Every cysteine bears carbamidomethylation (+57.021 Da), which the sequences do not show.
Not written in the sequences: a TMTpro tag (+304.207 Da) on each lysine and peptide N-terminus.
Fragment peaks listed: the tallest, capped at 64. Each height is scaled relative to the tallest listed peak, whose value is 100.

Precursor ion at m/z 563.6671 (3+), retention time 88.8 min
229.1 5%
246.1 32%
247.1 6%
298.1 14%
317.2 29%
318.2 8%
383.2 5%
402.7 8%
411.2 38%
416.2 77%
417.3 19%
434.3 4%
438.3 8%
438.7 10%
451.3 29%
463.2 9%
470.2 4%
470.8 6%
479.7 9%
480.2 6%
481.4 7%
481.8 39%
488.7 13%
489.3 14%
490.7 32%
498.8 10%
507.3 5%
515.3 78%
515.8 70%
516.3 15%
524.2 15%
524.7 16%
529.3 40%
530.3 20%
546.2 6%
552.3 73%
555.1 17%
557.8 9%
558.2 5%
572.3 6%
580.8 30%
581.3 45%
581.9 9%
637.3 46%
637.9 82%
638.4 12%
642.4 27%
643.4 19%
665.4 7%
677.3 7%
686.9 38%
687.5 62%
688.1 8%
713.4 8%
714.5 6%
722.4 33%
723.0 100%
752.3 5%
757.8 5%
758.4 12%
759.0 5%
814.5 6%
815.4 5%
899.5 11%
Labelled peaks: 246.1 (y2 +AR), 317.2 (y3 +A), 416.2 (y4 +V), 529.3 (y5 +L), 642.4 (y6 +L), 713.4 (y7 +A), 814.5 (y8 +T), 488.7 (b7^2), 524.7 (b8^2 +A), 581.3 (b9^2 +L), 637.3 (b10^2 +L), 686.9 (b11^2 +V), 722.4 (b12^2 +A), 758.4 (b13^2 +A), 434.3 (y9-18^2), 498.8 (y10-18^2), 515.3 (b8-18^2), 557.8 (precursor-18^3), 417.3 (y4 isotope)
What it could be:
* LAADEATALLVAAR (confidence 90%)
Modified residues: only the fixed ones
Matched intensity: 39%
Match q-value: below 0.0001
Order not shown by the fragments: L1-A6

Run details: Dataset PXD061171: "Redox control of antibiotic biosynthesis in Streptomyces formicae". The biological material was derived from Streptomyces formicae. Sample details: material: whole-cell biomass; medium: SFM agar; time: 5 days growth. The peptides result from digestion with trypsin. Run on Orbitrap Eclipse, fragmented with CID. The fragment scans are low resolution (about ±0.5 m/z).